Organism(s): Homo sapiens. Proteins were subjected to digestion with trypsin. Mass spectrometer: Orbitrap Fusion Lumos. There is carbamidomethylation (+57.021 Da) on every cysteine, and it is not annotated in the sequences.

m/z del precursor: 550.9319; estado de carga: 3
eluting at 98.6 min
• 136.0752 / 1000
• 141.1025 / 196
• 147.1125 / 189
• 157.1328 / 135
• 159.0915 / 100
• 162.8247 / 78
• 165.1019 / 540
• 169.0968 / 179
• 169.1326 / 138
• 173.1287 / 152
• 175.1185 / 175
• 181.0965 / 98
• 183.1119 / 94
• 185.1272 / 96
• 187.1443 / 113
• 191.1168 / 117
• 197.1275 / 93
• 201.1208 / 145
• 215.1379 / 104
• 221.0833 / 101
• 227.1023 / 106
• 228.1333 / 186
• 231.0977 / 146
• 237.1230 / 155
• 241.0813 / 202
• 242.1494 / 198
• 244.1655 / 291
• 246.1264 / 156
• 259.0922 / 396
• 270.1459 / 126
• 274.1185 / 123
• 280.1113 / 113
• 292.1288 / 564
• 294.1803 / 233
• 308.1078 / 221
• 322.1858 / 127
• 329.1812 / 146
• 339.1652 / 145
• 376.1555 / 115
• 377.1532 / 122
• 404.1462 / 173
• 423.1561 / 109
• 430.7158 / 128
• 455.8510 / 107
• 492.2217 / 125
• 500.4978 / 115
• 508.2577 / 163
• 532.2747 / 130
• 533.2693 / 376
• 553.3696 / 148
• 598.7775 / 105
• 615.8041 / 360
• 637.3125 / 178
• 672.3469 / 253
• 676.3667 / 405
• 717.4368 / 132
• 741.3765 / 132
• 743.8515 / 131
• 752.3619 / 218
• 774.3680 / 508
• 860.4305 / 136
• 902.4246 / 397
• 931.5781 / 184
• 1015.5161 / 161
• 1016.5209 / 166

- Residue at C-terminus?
  Arginine [R].

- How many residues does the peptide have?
  A total of 12 residues.

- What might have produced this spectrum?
  FCLNTLQHEWFR
P(correct): 99%
Alternative assignments: none

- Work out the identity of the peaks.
  - y1+, 175.1185
- y2+, 322.1858
- y3+, 508.2577
- y4+, 637.3125
- y5+, 774.3680
- y6+, 902.4246
- y7+, 1015.5161
- y9++, 615.8041
- y10++, 672.3469
- y11++, 752.3619
- b2+, 308.1078
- y3-NH3++, 246.1264
- y11-NH3++, 743.8515
- a2+, 280.1113
- internal LNT, 329.1812
- immonium W, 159.0915
- y7+ isotope, 1016.5209